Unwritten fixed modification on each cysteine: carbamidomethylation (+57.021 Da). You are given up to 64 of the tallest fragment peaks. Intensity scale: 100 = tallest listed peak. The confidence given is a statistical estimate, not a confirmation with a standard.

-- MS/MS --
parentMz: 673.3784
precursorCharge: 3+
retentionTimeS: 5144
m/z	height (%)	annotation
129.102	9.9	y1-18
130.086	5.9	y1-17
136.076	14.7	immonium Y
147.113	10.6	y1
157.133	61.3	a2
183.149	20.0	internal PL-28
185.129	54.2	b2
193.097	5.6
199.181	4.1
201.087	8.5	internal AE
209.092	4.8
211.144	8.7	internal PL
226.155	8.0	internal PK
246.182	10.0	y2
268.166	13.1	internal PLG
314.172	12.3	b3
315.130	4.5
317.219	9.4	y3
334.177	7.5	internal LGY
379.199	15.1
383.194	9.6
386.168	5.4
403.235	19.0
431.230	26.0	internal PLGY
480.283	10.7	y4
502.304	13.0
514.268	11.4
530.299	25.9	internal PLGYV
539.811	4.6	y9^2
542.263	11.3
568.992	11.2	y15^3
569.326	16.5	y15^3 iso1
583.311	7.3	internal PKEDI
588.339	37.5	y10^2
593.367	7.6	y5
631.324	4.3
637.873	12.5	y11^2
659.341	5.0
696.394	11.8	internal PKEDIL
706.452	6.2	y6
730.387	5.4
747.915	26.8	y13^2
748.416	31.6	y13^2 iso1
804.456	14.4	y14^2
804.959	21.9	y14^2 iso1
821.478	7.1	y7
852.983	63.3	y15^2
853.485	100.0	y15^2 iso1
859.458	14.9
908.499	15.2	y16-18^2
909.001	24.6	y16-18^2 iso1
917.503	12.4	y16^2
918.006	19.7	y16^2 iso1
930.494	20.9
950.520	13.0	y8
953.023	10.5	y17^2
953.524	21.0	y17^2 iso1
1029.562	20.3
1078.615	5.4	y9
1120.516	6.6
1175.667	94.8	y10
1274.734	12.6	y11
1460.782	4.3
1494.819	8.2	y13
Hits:
* LAEPLGYVPKEDILYAVK | 0.99
Elemental formula: C96H152N20O27
Monoisotopic mass: 2017.1136 Da
Backbone bonds with an ion: 16 of 17
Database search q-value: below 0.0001
Order not shown by the fragments: G6-Y7

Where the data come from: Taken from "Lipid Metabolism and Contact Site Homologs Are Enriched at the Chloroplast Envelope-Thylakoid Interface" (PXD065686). Sample source (organism): Lathyrus oleraceus. The study asks how lipids move from the chloroplast envelope to the thylakoid membrane, testing for direct membrane contacts. Pea chloroplast membranes were split into inner envelope and thylakoid fractions and then separated on continuous sucrose gradients. Serial gradient fractions were profiled by proteomics to find proteins enriched in an intermediate-density membrane population. The sample: material: chloroplast membrane fraction; extract: sucrose gradient membrane fraction, in-gel tryptic digest. Proteins were subjected to digestion with trypsin. Measurements were performed with Orbitrap Eclipse as the instrument.